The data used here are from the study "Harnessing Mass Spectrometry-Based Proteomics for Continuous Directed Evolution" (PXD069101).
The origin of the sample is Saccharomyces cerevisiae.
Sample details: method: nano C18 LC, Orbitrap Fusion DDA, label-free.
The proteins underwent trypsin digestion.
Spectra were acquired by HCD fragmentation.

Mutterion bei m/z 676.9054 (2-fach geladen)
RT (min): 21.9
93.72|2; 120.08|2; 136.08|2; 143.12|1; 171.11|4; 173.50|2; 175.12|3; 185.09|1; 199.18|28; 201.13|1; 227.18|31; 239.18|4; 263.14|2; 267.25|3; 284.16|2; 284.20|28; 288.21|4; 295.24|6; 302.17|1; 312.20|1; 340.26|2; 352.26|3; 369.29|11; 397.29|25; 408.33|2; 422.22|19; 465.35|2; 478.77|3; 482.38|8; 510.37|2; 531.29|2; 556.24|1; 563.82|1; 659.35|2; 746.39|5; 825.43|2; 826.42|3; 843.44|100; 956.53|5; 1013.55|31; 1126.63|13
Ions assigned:
y1: 175.12
y2: 288.21
y4: 531.29
y5: 659.35
y6: 746.39
y7: 843.44
y7^2+: 422.22
y8: 956.53
y8^2+: 478.77
y9: 1013.55
y10: 1126.63
y10^2+: 563.82
b2: 227.18
b3: 340.26
b4: 397.29
b5: 510.37
y7-18: 825.43
y7-17: 826.42
a2: 199.18
a4: 369.29
a5: 482.38
internal IG-28: 143.12
internal IG: 171.11
internal PS: 185.09
internal LIG: 284.20
internal PSQNE: 556.24
Candidate: LLIGLPSQNELR 99%
Mods: none
Calculated monoisotopic mass: 1351.7823 Da
Precursor mass error: +10.3 ppm
Explained intensity: 90%
Measured neutral mass: 1351.796 Da